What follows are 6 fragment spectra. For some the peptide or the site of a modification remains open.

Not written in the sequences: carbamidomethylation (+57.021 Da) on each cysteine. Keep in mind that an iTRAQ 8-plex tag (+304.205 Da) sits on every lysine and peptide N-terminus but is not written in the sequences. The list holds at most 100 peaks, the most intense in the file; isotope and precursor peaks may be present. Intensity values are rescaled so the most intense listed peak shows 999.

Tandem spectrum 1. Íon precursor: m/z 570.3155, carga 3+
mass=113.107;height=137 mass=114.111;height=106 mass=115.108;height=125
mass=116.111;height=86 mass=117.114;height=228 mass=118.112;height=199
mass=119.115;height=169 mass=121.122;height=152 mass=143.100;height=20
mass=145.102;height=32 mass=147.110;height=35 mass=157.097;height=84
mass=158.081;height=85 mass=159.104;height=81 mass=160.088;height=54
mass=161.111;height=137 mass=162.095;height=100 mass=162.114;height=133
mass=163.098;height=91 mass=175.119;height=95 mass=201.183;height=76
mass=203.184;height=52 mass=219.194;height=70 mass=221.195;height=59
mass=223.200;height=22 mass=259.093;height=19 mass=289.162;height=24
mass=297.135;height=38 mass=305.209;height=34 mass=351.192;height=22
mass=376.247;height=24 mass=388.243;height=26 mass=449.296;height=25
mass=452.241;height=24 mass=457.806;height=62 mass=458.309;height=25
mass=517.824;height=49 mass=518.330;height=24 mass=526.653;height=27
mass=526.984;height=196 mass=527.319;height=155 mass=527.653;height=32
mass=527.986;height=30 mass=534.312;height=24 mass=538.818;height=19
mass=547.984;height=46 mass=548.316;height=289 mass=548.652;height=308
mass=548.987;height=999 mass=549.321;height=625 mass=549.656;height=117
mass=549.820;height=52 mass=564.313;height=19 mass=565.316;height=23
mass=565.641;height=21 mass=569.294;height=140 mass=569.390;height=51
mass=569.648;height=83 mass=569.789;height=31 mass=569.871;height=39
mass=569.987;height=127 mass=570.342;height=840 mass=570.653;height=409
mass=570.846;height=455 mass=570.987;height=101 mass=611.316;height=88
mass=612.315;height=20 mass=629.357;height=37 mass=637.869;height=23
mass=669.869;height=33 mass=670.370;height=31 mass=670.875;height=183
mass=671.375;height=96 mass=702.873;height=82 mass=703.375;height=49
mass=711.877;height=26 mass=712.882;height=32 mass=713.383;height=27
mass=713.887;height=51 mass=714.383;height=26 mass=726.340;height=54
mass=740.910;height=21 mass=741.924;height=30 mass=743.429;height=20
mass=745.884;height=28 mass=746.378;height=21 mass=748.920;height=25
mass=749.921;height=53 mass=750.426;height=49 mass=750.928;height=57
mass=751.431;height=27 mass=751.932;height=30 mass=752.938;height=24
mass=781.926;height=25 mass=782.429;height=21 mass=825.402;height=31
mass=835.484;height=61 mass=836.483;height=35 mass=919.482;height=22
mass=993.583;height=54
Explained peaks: [(175.119, "y(1) +R"), (611.316, "y(5)"), (726.340, "y(6) +D"), (825.402, "y(7) +V"), (629.357, "y(8)^2+ +K"), (452.241, "b(1) +M[+15.9949]"), (548.987, "parent-CH4SO^3+"), (564.313, "parent-H2O^3+"), (305.209, "intact tag"), (113.107, "reporter"), (114.111, "reporter"), (115.108, "reporter"), (116.111, "reporter"), (117.114, "reporter"), (118.112, "reporter"), (119.115, "reporter"), (121.122, "reporter"), (549.321, "parent-CH4SO^3+ iso1"), (549.656, "parent-CH4SO^3+ iso2"), (612.315, "y(5) iso1")]
Proposed sequence: M[+15.9949]KVDYTTAR (possible, 55%) or something unlisted (possible, 45%)

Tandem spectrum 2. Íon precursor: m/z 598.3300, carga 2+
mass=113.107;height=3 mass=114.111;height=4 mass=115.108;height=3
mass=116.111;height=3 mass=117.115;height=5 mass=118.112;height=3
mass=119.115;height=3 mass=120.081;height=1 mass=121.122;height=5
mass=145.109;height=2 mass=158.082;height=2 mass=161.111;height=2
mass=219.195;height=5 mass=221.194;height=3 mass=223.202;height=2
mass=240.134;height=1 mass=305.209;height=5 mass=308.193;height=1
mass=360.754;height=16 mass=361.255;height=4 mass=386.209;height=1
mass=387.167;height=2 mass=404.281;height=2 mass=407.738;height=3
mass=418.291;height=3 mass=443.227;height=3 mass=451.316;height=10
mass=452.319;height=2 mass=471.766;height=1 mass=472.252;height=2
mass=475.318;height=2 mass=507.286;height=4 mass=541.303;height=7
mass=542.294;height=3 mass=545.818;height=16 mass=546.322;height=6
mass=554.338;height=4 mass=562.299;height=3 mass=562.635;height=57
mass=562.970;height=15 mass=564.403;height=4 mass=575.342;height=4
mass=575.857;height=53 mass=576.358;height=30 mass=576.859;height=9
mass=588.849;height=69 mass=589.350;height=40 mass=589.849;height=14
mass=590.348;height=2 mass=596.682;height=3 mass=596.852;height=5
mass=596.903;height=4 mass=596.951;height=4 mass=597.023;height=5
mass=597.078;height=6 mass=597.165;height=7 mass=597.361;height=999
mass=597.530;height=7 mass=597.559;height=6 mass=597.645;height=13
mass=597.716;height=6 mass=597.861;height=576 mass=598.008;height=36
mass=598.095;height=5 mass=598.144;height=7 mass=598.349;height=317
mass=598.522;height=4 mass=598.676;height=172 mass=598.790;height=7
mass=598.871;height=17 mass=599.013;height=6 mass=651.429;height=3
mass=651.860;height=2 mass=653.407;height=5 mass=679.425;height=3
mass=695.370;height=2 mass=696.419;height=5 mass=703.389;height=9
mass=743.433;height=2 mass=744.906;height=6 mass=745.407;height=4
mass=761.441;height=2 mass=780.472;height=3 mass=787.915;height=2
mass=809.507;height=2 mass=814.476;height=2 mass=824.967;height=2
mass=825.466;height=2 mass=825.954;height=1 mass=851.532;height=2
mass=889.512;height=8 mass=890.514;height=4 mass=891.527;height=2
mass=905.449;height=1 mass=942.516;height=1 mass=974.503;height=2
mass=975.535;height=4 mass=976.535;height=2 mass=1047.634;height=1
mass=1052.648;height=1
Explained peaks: nothing assigned
Proposed sequence: unknown

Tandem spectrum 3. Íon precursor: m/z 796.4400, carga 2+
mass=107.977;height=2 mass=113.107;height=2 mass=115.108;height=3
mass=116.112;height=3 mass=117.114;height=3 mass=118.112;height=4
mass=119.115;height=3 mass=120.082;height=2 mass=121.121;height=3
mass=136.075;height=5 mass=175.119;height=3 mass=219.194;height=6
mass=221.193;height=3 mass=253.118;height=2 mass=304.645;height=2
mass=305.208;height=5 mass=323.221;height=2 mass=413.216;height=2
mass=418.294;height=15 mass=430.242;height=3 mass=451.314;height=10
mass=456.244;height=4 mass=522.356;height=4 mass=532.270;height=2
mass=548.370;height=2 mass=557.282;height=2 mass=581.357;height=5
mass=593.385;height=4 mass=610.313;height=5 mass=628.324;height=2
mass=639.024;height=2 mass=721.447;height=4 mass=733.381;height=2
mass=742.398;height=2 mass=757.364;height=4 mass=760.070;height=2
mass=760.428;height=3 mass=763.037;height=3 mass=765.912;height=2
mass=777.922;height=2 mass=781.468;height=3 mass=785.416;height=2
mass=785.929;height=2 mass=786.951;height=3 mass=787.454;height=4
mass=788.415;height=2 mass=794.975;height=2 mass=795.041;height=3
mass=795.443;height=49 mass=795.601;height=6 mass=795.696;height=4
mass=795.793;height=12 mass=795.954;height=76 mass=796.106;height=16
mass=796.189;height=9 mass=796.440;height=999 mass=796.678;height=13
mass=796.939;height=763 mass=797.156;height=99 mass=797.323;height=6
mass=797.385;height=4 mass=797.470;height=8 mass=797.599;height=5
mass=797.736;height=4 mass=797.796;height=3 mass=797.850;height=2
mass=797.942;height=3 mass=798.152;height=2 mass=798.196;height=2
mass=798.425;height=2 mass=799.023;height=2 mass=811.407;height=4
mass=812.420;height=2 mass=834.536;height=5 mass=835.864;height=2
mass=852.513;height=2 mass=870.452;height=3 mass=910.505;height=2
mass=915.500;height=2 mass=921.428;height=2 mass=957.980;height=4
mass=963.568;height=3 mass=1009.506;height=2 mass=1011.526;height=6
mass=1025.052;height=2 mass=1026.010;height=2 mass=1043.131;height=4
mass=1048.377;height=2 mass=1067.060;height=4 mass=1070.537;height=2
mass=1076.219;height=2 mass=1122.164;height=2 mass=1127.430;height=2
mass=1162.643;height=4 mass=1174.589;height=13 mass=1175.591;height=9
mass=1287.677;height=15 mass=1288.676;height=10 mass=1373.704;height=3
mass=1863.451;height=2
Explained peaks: [(175.119, "y(1) +R"), (430.242, "y(4) +PSA"), (811.407, "y(7) +AFY"), (1011.526, "y(9) +TV"), (1174.589, "y(10) +Y"), (418.294, "b(1) +L"), (581.357, "b(2) +Y"), (781.468, "b(4) +TV"), (852.513, "b(5) +A"), (1162.643, "b(7) +FY"), (413.216, "y(4)-NH3"), (796.440, "parent^2+"), (136.075, "imm Y"), (113.107, "reporter"), (115.108, "reporter"), (116.112, "reporter"), (117.114, "reporter"), (118.112, "reporter"), (119.115, "reporter"), (121.121, "reporter"), (796.939, "parent^2+ iso1"), (1175.591, "y(10) iso1")]
Proposed sequence: LYTVAFYPSAR (likely, 80%) or something unlisted (unlikely, 20%)

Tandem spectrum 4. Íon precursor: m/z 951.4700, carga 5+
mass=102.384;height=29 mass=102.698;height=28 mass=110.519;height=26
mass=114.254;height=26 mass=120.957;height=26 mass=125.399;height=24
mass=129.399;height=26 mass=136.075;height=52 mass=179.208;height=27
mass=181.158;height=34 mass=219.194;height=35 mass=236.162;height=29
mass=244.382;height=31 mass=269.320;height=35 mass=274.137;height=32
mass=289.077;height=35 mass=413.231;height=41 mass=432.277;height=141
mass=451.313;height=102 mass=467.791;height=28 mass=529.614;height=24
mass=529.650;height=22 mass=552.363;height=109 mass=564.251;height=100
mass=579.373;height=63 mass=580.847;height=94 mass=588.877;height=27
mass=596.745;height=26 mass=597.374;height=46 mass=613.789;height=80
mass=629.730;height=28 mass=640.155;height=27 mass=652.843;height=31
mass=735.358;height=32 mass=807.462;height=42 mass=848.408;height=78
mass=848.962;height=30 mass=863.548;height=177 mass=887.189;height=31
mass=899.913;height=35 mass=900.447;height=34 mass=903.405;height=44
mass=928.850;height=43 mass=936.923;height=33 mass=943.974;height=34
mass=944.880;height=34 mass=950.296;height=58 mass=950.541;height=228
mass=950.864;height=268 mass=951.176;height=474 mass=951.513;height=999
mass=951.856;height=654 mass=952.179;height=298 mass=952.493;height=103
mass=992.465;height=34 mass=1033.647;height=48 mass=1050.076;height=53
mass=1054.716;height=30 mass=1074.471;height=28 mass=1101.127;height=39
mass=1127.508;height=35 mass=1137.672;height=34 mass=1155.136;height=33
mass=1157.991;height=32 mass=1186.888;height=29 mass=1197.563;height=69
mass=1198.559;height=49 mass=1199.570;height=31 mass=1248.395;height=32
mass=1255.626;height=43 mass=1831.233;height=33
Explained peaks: [(451.313, "y(1) +K"), (552.363, "y(2) +T"), (863.548, "y(5) +PTI"), (432.277, "y(5)^2+"), (467.791, "y(6)^2+ +A"), (580.847, "y(8)^2+ +PE"), (1127.508, "b(7)"), (274.137, "internal TAT"), (136.075, "imm Y")]
Proposed sequence: M[+15.9949]GNDIM[+15.9949]EVLENLEDVSEYTATPVAEEYVDPEAPTITK (possible, 60%) or something unlisted (possible, 40%)

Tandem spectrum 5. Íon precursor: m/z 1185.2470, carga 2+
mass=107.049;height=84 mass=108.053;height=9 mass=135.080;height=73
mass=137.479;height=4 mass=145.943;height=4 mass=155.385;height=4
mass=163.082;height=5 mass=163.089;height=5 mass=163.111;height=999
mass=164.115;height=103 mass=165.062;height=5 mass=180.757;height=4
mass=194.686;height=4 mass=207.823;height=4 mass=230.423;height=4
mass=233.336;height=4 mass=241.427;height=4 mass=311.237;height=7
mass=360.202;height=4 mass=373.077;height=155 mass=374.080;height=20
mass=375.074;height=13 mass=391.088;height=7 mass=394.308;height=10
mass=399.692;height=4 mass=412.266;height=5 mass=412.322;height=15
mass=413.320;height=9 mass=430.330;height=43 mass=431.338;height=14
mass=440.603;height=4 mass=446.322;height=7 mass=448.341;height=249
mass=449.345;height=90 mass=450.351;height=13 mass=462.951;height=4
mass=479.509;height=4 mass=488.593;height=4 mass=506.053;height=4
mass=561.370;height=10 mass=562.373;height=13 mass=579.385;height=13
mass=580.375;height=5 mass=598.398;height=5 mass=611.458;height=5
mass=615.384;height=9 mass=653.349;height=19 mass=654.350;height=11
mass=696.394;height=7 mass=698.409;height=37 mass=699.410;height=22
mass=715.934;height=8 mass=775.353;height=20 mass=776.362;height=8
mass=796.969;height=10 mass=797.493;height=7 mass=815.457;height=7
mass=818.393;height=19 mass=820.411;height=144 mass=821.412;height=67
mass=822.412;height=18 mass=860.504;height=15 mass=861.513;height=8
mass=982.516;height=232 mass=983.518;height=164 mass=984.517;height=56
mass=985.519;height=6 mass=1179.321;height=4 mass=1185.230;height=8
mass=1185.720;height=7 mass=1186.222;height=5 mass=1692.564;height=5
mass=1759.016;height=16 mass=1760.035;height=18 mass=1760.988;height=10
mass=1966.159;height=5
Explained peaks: nothing assigned
Proposed sequence: unassigned

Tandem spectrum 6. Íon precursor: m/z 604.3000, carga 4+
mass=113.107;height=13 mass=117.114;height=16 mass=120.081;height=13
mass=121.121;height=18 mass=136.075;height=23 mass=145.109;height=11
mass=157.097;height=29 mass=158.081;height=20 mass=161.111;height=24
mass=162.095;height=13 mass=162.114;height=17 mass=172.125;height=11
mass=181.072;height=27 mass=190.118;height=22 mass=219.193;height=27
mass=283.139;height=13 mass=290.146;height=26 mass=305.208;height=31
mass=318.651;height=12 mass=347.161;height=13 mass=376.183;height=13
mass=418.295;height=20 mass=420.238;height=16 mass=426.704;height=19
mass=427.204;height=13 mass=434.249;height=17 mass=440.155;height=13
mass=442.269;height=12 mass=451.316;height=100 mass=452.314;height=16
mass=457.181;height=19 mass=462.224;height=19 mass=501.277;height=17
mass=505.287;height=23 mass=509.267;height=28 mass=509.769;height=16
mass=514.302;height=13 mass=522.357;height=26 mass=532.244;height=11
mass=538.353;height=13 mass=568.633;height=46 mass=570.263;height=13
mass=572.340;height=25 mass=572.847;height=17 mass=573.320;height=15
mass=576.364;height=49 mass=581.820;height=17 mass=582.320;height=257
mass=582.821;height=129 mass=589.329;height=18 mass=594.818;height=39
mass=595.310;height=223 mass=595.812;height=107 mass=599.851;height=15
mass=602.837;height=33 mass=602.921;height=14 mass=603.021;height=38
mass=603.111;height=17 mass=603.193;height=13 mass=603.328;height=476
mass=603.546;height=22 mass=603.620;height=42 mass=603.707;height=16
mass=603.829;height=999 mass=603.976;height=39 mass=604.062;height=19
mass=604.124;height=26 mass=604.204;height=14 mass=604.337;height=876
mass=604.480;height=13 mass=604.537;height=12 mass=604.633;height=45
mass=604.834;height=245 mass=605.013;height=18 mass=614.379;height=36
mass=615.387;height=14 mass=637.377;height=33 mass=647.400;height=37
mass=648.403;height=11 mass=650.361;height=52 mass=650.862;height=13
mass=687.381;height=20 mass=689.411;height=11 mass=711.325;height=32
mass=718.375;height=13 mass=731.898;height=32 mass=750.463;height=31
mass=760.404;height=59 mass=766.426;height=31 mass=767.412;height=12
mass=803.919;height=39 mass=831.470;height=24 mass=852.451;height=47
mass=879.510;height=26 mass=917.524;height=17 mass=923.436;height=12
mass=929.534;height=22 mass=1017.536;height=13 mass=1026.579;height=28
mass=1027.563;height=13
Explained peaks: [(451.316, "y(1) +K"), (650.361, "y(8)^2+"), (731.898, "y(9)^2+ +Y"), (760.404, "y(10)^2+ +G"), (803.919, "y(11)^2+ +S"), (852.451, "y(12)^2+ +P"), (568.633, "y(12)^3+"), (420.238, "b(1) +D"), (711.325, "b(4) +M[+15.9949]SG"), (136.075, "imm Y"), (113.107, "reporter"), (117.114, "reporter"), (121.121, "reporter"), (650.862, "y(8)^2+ iso1")]
Proposed sequence: DM[+15.9949]SGPSGYTTEDFVRK (likely, 75%) or something unlisted (unlikely, 25%)

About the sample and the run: Taxonomy: Phaeodactylum tricornutum. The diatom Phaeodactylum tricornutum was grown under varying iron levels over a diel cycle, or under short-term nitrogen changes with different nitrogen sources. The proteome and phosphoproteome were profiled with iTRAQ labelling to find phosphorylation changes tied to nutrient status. Proteins were digested with trypsin. Acquired on LTQ Orbitrap Velos.